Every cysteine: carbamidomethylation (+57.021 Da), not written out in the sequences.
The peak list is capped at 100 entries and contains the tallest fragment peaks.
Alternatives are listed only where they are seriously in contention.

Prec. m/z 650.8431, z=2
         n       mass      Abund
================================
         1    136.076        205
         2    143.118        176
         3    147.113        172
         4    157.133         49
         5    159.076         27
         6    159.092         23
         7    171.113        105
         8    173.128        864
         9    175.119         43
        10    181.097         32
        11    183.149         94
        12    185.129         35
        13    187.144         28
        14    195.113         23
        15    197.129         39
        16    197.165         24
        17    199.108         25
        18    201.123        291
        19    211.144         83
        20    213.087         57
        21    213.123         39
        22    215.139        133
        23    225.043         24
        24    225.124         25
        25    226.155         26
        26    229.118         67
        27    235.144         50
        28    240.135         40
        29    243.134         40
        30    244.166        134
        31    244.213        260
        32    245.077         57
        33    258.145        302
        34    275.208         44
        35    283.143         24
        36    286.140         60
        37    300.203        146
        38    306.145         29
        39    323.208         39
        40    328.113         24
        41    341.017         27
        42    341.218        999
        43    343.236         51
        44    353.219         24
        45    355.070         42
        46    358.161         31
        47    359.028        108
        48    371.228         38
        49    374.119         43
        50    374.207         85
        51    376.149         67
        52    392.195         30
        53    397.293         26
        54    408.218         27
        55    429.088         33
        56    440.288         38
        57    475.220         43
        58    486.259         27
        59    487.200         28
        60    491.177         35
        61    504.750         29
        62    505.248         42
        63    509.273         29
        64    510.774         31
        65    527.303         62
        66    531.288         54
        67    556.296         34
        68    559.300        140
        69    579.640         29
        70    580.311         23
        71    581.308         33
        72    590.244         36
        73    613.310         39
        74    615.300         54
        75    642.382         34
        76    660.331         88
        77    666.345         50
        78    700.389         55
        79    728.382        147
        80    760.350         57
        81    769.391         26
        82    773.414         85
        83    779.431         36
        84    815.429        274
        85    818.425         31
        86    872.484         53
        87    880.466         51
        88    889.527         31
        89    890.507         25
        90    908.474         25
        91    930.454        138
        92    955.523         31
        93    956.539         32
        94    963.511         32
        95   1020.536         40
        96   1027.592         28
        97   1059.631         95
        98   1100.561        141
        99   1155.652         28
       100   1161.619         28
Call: SLGIDPDYVPPK (0.99)
Molecular formula: C60H93N13O19
Error: +0.4 ppm
Cleavages seen: 8 of 11
From protein: Rho GDP exchange inhibitor, putative (EHI_147570, C4M6L6)
Protein's organism: Entamoeba histolytica
Measured neutral mass: 1299.672 Da
Residues whose order the peaks leave open: S1-L2, P6-Y8
Peak assignments: 136.08 (Y immonium), 143.12 (internal LG-CO), 147.11 (y1), 171.11 (internal LG), 173.13 (a2), 195.11 (internal PP), 197.13 (internal VP), 201.12 (b2), 213.09 (internal DP), 226.16 (y2-H2O), 229.12 (internal ID), 240.14 (b3-H2O), 244.17 (y2), 258.15 (b3), 286.14 (internal GID), 323.21 (y3-H2O), 328.11 (internal DPD), 341.22 (y3), 343.24 (a4), 353.22 (b4-H2O), 371.23 (b4), 376.15 (internal PDY), 408.22 (y7²⁺), 440.29 (y4), 475.22 (internal PDYV), 486.26 (b5), 491.18 (internal DPDY), 815.43 (y7), 930.45 (y8), 1100.56 (y10)

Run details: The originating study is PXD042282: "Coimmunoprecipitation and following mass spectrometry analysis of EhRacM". Material from Entamoeba histolytica HM-1:IMSS was analysed. Recorded for this sample: strain: HM-1:IMSS; material: trophozoites; genotype: HA-EhRacM overexpression; treatment: DSP crosslinking; medium: BIS medium; extract: anti-HA co-immunoprecipitation eluate. Enzyme: trypsin. Acquisition instrument: Orbitrap Fusion Lumos.